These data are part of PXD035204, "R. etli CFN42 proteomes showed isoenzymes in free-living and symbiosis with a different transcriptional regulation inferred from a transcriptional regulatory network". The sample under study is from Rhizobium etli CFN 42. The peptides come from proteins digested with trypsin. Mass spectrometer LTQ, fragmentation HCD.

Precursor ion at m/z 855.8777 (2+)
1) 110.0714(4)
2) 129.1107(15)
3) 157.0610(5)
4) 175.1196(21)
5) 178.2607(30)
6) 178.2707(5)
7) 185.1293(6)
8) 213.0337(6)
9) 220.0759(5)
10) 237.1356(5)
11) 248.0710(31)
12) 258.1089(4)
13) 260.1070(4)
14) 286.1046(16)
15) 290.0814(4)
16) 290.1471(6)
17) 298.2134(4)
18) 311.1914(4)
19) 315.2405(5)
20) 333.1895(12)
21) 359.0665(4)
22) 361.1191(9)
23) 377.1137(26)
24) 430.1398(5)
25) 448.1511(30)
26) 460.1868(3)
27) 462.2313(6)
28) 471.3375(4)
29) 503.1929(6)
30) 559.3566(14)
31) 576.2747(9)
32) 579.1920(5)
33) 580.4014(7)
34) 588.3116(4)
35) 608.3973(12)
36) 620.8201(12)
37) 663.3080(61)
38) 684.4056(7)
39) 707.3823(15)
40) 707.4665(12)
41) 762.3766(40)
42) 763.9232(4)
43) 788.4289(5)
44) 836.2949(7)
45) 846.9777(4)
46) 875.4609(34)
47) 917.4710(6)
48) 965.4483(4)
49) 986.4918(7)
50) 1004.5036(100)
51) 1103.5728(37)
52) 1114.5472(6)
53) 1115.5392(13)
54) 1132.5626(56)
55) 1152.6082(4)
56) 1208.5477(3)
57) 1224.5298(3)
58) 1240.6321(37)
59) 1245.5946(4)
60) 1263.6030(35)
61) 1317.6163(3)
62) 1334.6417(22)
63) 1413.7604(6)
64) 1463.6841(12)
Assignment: SC[+57.0215]EAMQELVSNESAR
Certainty: almost certain, 99%
Close rivals: none close
Modifications: carbamidomethylation on C2
Chemical formula: C66H111N21O28S2
Theoretical neutral mass: 1709.7349 Da
Precursor error: +3.5 ppm
Bonds covered: 12 of 14
Source protein: Hypothetical conserved protein (RHE_CH02337, Q2K7R9)
Residues: 175-189
Species: Rhizobium etli
Marked peaks:
- y1, 175.1196
- a2, 220.0759
- b2, 248.0710
- internal QE, 258.1089
- internal MQ, 260.1070
- internal C[+57.0215]E, 290.0814
- y3, 333.1895
- internal C[+57.0215]EA, 361.1191
- b3, 377.1137
- b4-H2O, 430.1398
- b4, 448.1511
- internal EAMQ, 460.1868
- y4, 462.2313
- y5, 576.2747
- b5, 579.1920
- y6, 663.3080
- y7, 762.3766
- b7, 836.2949
- y8, 875.4609
- y9-H2O, 986.4918
- y9, 1004.5036
- y10-H2O, 1114.5472
- y10-NH3, 1115.5392
- y10, 1132.5626
- y11-H2O, 1245.5946
- y11, 1263.6030
- y12-NH3, 1317.6163
- y12, 1334.6417
- y13, 1463.6841